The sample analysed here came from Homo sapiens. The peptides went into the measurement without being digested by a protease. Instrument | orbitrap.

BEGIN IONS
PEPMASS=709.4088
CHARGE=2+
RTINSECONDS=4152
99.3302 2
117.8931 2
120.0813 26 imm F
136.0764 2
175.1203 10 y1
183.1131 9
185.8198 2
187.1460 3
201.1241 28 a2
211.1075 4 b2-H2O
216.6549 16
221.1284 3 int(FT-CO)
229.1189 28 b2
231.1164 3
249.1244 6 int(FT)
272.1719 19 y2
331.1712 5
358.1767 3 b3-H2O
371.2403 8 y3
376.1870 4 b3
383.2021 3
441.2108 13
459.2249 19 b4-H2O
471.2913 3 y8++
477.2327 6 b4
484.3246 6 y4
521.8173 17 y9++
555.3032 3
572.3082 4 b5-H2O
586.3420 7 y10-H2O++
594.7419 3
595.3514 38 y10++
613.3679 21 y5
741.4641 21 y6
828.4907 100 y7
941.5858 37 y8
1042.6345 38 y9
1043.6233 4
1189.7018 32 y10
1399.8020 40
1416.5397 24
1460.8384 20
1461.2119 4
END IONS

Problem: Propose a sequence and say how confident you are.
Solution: EVFTISKELVPR - 99%

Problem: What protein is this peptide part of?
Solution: Exocyst complex component 2 (EXOC2, Q96KP1), residues 812 to 823.

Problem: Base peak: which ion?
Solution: What appears at m/z 828.4907 is y7, namely the last 7 residues (SKELVPR), charge 1+.

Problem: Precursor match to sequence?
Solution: Against the calculated m/z of 709.4061, the error is +3.8 ppm.

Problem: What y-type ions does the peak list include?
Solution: y1, y2, y3, y4, y5, y6, y7, y8, y9 and y10.